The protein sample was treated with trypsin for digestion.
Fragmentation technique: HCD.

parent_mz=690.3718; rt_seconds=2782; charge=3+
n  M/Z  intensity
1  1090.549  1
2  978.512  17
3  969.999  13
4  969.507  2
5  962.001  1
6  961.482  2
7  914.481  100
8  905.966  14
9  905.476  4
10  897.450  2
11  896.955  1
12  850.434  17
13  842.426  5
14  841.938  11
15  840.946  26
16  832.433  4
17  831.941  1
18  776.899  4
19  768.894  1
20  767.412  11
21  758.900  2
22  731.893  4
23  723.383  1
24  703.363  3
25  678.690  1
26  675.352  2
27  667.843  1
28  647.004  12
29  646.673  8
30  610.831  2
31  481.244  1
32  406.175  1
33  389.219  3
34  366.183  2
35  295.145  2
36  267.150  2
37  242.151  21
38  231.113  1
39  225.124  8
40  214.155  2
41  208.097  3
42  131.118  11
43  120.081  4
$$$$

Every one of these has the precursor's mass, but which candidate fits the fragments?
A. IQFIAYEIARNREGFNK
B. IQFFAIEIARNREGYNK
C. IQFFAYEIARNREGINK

B fits best. Matches among the b and y ions: 6 for A, 11 for B and 8 for C.

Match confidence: 0.99
Peaks accounted for: 120.08 = F immonium; 214.16 = a2; 225.12 = b2-NH3; 242.15 = b2; 267.15 = internal FF-CO; 295.15 = internal FF; 366.18 = internal FFA; 389.22 = b3; 481.24 = y4; 610.83 = y10^2; 675.35 = y11^2; 723.38 = y12-NH3^2; 731.89 = y12^2; 758.90 = y13-NH3^2; 767.41 = y13^2; 831.94 = y14-H2O^2; 832.43 = b7-NH3; 840.95 = y14^2; 905.48 = y15-H2O^2; 905.97 = y15-NH3^2; 914.48 = y15^2; 962.00 = b16^2; 969.51 = y16-H2O^2; 970.00 = y16-NH3^2; 978.51 = y16^2; 1090.55 = y9-NH3